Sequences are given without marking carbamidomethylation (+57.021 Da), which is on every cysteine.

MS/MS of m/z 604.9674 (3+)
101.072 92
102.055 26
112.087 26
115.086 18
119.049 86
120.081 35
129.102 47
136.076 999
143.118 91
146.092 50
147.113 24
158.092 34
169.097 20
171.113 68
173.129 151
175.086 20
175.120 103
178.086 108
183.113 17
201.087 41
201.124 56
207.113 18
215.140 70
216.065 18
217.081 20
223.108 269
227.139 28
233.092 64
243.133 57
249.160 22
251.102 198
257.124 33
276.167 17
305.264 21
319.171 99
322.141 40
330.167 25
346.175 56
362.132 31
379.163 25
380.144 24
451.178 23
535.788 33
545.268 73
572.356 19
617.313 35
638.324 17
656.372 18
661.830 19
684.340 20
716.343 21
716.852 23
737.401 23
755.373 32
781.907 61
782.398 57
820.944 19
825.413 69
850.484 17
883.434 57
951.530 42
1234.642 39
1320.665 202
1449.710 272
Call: YSIESYAVQARPEGSR (0.99)
Monoisotopic mass: 1811.8802 Da; Precursor mass error: +0.1 ppm; Share of listed intensity explained: 79%; Bond coverage: 9 of 15
Explained peaks: 175.120 [y1], 319.171 [y3], 545.268 [y5], 535.788 [y10^2], 617.313 [y11^2], 1320.665 [y12], 1449.710 [y13], 781.907 [y14^2], 825.413 [y15^2], 251.102 [b2], 158.092 [y1-17], 684.340 [y6-17], 755.373 [y7-17], 883.434 [y8-17], 716.343 [y13-18^2], 716.852 [y13-17^2], 233.092 [b2-18], 346.175 [b3-18], 223.108 [a2], 143.118 [int AV-28], 171.113 [int AV], 173.129 [int SI-28], 183.113 [int SI-18], 201.124 [int SI], 215.140 [int IE-28], 217.081 [int ES], 243.133 [int IE], 322.141 [int SYA], 330.167 [int SIE], 362.132 [int ESY-18], 380.144 [int ESY], 101.072 [Q immonium], 102.055 [E immonium], 112.087 [R-17 immonium], 136.076 [Y immonium]

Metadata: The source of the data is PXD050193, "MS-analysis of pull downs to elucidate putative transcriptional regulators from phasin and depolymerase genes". Species: Cupriavidus necator H16. Recorded for this sample: strain: Re2058/pCB113 (derived from H16); material: promoter pull-down eluate from crude protein extract; medium: mineral salts medium with canola oil and urea; treatment: promoter DNA pull-down. Digestion was done with trypsin. The data come from Q Exactive HF. Note that fragments of known charge are reported as if singly charged.